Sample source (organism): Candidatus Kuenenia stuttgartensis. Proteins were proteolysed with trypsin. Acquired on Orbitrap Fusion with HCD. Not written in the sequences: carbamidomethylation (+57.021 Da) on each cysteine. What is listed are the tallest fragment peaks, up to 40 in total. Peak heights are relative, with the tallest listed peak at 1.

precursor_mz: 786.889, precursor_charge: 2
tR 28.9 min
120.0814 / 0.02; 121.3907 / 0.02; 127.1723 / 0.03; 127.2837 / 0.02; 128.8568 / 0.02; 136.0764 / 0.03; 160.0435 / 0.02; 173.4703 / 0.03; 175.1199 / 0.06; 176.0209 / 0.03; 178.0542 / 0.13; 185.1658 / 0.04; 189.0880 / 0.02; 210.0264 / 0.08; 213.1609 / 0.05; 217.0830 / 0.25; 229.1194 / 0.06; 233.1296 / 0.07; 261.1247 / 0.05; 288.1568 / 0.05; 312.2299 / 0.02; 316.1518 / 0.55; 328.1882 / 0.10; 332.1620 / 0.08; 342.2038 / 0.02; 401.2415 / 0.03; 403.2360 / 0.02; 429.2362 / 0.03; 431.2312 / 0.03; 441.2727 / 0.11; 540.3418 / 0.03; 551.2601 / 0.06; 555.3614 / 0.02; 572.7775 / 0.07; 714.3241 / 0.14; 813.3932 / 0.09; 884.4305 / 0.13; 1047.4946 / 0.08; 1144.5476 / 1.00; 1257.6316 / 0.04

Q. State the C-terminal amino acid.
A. Arginine, i.e. R.

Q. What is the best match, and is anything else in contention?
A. TDVIPYAVYGGFDR, probability 99%

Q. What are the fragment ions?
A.
120.0814 immonium F
136.0764 immonium Y
175.1199 y1
185.1658 VI-CO internal
189.0880 a2
213.1609 VI internal
217.0830 b2
233.1296 PY-CO internal
261.1247 PY internal
288.1568 a3
316.1518 b3
328.1882 DVI internal
332.1620 PYA internal
401.2415 a4
429.2362 b4
431.2312 PYAV internal
551.2601 y5
572.7775 y10++
714.3241 y6
813.3932 y7
884.4305 y8
1047.4946 y9
1144.5476 y10
1257.6316 y11

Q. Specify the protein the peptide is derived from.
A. Cold-shock DEAD-box protein A (KsCSTR_31900, A0A6G7GTF2, Kuenenia stuttgartiensis), residues 96 to 109 (not unique: other genes encoding it, 1).